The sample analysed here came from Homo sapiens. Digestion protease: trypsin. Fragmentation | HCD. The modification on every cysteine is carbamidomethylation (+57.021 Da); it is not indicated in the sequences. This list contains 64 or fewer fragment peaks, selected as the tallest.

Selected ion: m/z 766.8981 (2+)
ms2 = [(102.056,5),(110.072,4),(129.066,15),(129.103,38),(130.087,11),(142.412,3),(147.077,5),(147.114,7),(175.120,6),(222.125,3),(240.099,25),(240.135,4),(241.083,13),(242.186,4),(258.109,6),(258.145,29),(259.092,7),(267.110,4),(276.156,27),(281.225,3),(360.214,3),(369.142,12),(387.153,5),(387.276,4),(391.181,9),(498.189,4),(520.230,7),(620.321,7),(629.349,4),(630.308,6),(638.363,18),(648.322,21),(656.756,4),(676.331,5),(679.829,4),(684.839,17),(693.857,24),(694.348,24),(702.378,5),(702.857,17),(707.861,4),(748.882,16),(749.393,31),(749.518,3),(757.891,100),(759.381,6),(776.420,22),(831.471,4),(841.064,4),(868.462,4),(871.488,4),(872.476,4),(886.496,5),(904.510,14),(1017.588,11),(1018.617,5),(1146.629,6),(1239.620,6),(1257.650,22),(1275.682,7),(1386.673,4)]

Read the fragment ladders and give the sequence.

The precursor ion at m/z 766.8981 carries charge 2+, so its neutral mass is 1531.782 Da.

Here is the y series, read from the C-terminus and starting from water plus a proton (19.018):
y1 147.114: +128.096 = K
y2 276.156: +129.042 = E
y3 391.181: +115.025 = D
y4 520.230: +129.049 = E
y5 648.322: +128.092 = K
y6 776.420: +128.098 = K
y7 904.510: +128.090 = K
y8 1017.588: +113.078 = L/I
y9 1146.629: +129.041 = E
y10 1275.682: +129.053 = E
The gap from the last y ion to the whole peptide (MH+) is 257.11, which corresponds to a gap (could be A + W, or E + Q, in either order)

The b series goes from the N-terminus, and its starting value is a proton (1.007):
b2 258.109: +257.102 = a gap (could be A + W, or C(+57.02) + P, or E + Q, in either order)
b3 387.153: +129.044 = E
b? 1257.650: +870.497 = a gap, left open
b? 1386.673: +129.023 = E
Whole peptide (MH+, less water) minus the last b ion: 128.11 = K

These singly charged ions give only part of the sequence: [257.102 Da]EELKKKEDEK. L = Leu or Ile.

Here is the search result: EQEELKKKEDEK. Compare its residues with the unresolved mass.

EQ weighs 257.101, for the gap of 257.102.
The peptide's calculated mass is 1531.773 Da.

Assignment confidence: 99%
Matched peaks: 147.114 -> y1; 276.156 -> y2; 391.181 -> y3; 520.230 -> y4; 648.322 -> y5; 776.420 -> y6; 904.510 -> y7; 1017.588 -> y8; 1146.629 -> y9; 1275.682 -> y10; 702.378 -> y11²⁺; 258.109 -> b2; 387.153 -> b3; 1257.650 -> b10; 1386.673 -> b11; 129.103 -> y1-H2O; 130.087 -> y1-NH3; 258.145 -> y2-H2O; 630.308 -> y5-H2O; 759.381 -> y6-NH3; 886.496 -> y7-H2O; 629.349 -> y10-H2O²⁺; 693.857 -> y11-NH3²⁺; 240.099 -> b2-H2O; 241.083 -> b2-NH3; 369.142 -> b3-H2O; 498.189 -> b4-H2O; 1239.620 -> b10-H2O; 620.321 -> b10-H2O²⁺; 684.839 -> b11-H2O²⁺; 102.056 -> a1; 757.891 -> precursor-H2O²⁺; 242.186 -> internal LK; 259.092 -> internal EE